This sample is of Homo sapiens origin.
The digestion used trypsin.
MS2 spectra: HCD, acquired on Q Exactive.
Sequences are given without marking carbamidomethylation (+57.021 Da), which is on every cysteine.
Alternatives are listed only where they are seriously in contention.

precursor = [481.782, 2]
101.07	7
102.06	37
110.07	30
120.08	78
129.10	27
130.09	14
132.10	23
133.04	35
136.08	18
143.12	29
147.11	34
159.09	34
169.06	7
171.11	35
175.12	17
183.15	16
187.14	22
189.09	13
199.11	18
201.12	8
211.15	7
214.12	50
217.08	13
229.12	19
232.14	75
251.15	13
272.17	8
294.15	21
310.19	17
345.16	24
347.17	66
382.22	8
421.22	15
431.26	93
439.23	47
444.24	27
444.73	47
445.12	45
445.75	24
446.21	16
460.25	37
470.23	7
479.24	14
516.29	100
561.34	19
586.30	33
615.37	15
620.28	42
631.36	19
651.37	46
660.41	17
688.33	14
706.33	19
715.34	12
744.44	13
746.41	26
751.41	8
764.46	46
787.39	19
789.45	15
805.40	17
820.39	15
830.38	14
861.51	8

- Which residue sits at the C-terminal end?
  K, that is, lysine.

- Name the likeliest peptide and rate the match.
  TPLYELVK (prob. 95%)

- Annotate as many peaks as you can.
  431.26 is y7(2+), 651.37 is y5, 764.46 is y6, 102.06 is imm. E, 171.11 is a2, 147.11 is y1, 129.10 is y1-H2O, 199.11 is b2, 136.08 is imm. Y, 130.09 is y1-NH3, 861.51 is y7

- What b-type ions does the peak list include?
  b2.

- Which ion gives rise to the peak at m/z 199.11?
  Peak m/z 199.11 -> b2: the first 2 residues (TP), charge 1+.

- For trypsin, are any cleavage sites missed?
  Missed cleavages: none.

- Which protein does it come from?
  Complement component C7 (C7, P10643), residues 422 to 429.